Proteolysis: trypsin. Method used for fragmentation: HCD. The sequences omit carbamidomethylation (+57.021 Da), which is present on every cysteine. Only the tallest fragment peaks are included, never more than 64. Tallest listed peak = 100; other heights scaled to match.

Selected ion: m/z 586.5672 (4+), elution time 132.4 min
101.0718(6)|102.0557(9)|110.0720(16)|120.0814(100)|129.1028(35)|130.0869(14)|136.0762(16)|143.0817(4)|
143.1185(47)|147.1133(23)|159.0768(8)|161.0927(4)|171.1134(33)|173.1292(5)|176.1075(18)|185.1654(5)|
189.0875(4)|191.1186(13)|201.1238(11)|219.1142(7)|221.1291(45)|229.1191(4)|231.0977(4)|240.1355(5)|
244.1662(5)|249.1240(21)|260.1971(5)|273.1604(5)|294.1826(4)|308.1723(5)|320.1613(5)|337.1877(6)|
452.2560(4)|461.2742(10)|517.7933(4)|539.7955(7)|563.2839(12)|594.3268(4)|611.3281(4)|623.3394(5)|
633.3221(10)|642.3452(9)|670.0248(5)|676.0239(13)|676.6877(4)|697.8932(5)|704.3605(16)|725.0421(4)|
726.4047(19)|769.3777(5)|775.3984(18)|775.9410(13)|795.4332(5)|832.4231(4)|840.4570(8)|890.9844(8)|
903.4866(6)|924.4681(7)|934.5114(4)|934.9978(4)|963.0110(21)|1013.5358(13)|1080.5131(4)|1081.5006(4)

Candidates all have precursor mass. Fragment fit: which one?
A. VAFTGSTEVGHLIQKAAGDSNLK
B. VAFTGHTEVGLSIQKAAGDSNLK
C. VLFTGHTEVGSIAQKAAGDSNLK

A fits best.

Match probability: 99%
Ion assignments: 147.11: y1, 260.20: y2, 461.27: y4, 633.32: y6, 704.36: y7, 775.40: y8, 903.49: y9, 697.89: y13^2, 726.40: y14^2, 775.94: y15^2, 840.46: y16^2, 890.98: y17^2, 594.33: y17^3, 623.34: y18^3, 963.01: y19^2, 642.35: y19^3, 1013.54: y20^2, 676.02: y20^3, 725.04: y21^3, 171.11: b2, 563.28: b6, 129.10: y1-H2O, 130.09: y1-NH3, 143.12: a2, 143.08: AA internal, 159.08: TG internal, 161.09: ST-CO internal, 189.09: ST internal, 191.12: AF-CO internal, 201.12: EV-CO internal, 219.11: AF internal, 221.13: FT-CO internal, 229.12: EV internal, 231.10: TE internal, 249.12: FT internal, 308.17: GHL internal, 320.16: AFT internal, 101.07: immonium Q, 102.06: immonium E, 110.07: immonium H, 120.08: immonium F